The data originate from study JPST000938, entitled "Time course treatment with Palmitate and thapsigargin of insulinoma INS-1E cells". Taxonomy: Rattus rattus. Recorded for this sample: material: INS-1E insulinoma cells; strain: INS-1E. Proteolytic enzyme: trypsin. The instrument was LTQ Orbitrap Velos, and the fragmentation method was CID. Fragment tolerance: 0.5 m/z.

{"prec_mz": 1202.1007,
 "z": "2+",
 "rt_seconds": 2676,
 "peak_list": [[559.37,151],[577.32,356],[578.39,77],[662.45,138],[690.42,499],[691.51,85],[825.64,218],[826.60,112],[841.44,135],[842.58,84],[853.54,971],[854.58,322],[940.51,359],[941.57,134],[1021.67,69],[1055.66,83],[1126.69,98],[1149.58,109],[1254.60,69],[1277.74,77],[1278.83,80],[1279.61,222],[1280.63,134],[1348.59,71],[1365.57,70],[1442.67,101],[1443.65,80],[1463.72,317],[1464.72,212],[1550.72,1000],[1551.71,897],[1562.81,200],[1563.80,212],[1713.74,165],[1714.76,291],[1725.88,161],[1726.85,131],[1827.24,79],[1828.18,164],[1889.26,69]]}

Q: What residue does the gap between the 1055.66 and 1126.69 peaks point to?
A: The spacing of 71.03 matches alanine (A), whose residue mass is 71.04.

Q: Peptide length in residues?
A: 18 residues in total.

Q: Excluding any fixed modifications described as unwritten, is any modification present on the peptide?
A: Yes - an iTRAQ 8-plex tag on the N-terminus.

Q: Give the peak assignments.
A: y6+ 841.44, y7+ 940.51, y8+ 1055.66, y9+ 1126.69, y10+ 1254.60, y13+ 1550.72, y14+ 1713.74, b3+ 577.32, b4+ 690.42, b5+ 853.54, b8+ 1149.58, b9+ 1277.74, b10+ 1348.59, b11+ 1463.72, b12+ 1562.81, b13+ 1725.88, y11-NH3+ 1365.57, b3-H2O+ 559.37, a4+ 662.45, b3+ isotope 578.39, b4+ isotope 691.51, y6+ isotope 842.58, b5+ isotope 854.58, y7+ isotope 941.57, b11+ isotope 1464.72, y13+ isotope 1551.71, b12+ isotope 1563.80, b13+ isotope 1726.85

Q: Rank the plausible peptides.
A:
1) [iTRAQ8plex]-GSQLYPAQQADVYYQDPR	99%

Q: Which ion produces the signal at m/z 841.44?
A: It is y6+ at m/z 841.44: the last 6 residues (YYQDPR), charge 1+.

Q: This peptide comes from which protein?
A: RING-type E3 ubiquitin transferase (Rc3h1, A0A8I5ZR20, Rattus norvegicus), residues 580 to 597.

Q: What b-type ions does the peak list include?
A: b3, b4, b5, b8, b9, b10, b11, b12 and b13.